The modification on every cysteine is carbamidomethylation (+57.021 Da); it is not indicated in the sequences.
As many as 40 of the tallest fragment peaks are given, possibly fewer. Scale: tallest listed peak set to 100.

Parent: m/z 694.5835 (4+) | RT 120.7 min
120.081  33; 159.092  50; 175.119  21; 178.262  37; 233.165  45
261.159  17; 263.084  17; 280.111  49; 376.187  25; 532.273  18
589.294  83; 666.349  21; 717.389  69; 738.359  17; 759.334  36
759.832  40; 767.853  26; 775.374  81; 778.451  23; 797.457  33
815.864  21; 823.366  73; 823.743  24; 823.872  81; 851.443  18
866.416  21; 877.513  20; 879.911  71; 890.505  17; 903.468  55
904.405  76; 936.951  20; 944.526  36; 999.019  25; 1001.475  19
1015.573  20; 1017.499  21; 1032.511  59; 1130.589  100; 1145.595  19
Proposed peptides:
#1 KCFDDIEPHIFDQLIEWGLEDR 90%
Monoisotopic mass: 2774.3010 Da
Error: +1.4 ppm
Bond coverage: 7 of 21
Source protein: Condensin complex subunit 3 (YCG1, Q06680)
Organism: Saccharomyces cerevisiae
Order not shown by the fragments: K1-D12, I15-E16, L19-D21
Marked peaks: [(1130.589, "y9"), (589.294, "y5"), (823.872, "b13++ iso1"), (775.374, "y6"), (823.366, "b13++"), (879.911, "b14++"), (159.092, "imm. W"), (233.165, "internal IF-CO"), (759.832, "b12++ iso1"), (759.334, "b12++"), (120.081, "imm. F"), (376.187, "internal IFD"), (1017.499, "y8"), (175.119, "y1"), (532.273, "y4"), (261.159, "internal IF"), (738.359, "internal PHIFDQ")]

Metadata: Species of origin: Saccharomyces cerevisiae. Experimental condition: material: recombinant full-length Sgo1 with condensin holo-complex; treatment: BS3 crosslinking; extract: gel band, GluC then trypsin digest. Digest: trypsin. The experiment used Orbitrap Fusion Lumos as its mass spectrometer.